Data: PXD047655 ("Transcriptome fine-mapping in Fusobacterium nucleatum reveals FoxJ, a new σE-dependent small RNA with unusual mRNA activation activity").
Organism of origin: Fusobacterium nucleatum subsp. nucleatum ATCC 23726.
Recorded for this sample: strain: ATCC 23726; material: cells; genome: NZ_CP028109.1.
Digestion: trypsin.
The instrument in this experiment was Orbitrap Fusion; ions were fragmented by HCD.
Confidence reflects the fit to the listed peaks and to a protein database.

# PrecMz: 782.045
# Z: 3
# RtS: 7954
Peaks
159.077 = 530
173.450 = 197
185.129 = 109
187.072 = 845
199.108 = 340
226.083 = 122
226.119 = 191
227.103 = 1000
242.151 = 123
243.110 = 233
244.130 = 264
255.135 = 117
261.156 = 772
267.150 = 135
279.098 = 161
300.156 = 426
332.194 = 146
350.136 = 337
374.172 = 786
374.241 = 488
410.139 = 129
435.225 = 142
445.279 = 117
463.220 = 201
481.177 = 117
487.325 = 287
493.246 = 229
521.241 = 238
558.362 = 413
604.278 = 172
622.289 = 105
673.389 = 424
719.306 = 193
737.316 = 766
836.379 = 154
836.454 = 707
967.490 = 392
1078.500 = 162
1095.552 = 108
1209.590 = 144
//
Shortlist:
- DALPEFFTDVNQMYDALLNK (confidence 99%)
Modified residues: none
Elemental formula: C106H158N24O34S
Cleavages seen: 11 of 19
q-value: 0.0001
Protein match: glycerophosphodiester phosphodiesterase (glpQ, D5REY0)
Residues: 313-332
Order taken from the database: D1-A2, P4-V10, N19-K20
Labelled peaks: {"159.077": "a2", "185.129": "int(AL)", "187.072": "b2", "199.108": "int(PE-CO)", "227.103": "int(PE)", "243.110": "int(NQ)", "244.130": "y2-NH3", "261.156": "y2", "279.098": "int(YD)", "300.156": "b3", "350.136": "int(YDA)", "374.172": "int(PEF)", "374.241": "y3", "410.139": "int(MYD)", "463.220": "int(FTDV)", "481.177": "int(MYDA)", "487.325": "y4", "521.241": "int(PEFF)", "558.362": "y5", "622.289": "int(PEFFT)", "673.389": "y6", "737.316": "int(PEFFTD)", "836.454": "y7", "967.490": "y8", "1095.552": "y9", "1209.590": "y10"}